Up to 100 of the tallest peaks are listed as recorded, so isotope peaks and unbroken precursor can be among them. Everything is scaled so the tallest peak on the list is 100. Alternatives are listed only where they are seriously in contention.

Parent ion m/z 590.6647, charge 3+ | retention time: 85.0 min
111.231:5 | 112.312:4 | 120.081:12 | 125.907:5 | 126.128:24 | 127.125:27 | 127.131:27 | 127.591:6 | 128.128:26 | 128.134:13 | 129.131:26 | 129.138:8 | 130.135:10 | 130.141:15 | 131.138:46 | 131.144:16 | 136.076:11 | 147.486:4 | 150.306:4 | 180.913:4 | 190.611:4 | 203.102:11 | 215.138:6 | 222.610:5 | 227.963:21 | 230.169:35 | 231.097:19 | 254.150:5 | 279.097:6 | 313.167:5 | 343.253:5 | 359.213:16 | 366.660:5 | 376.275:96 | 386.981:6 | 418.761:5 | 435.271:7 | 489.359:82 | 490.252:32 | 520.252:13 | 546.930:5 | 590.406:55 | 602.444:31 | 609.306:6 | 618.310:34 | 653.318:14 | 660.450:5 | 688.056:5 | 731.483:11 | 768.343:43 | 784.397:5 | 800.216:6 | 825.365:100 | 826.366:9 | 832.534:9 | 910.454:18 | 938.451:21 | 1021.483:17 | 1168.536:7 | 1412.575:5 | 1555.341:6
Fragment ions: 376.275 y1; 489.359 y2; 602.444 y3; 731.483 y4; 832.534 y5; 359.213 b1; 490.252 b2; 653.318 b3; 768.343 b4; 825.365 b5; 938.451 b6; 1168.536 b8; 1021.483 b7-H2O; 910.454 a6; 203.102 internal TE-CO; 215.138 internal IT; 231.097 internal TE; 279.097 internal YD; 136.076 Y immonium; 230.169 cleaved tag; 126.128 reporter; 127.125 reporter; 127.131 reporter; 128.128 reporter; 128.134 reporter; 129.131 reporter; 129.138 reporter; 130.135 reporter; 130.141 reporter; 131.138 reporter; 131.144 reporter; 826.366 b5 13C
Top hit: (+229.16)-EMYDGITELIK(+229.16)
Match probability: 0.99
Elemental formula: C74[13C]8H134N14[15N]2O24S
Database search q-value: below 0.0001
Organism: Drosophila melanogaster

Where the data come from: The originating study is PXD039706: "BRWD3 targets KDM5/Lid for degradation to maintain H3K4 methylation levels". Taxonomy: Drosophila melanogaster. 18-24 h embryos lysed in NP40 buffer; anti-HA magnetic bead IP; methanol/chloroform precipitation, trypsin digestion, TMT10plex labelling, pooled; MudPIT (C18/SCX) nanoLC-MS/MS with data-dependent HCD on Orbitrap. Sample conditions: material: embryos; time: 18-24 h after egg laying; extract: anti-HA immunoprecipitation; mixed conditions: BRWD3-HA IP and Oregon-R control IP, 3 replicates each. The digestion used trypsin. Spectra were recorded on Orbitrap Fusion using HCD fragmentation.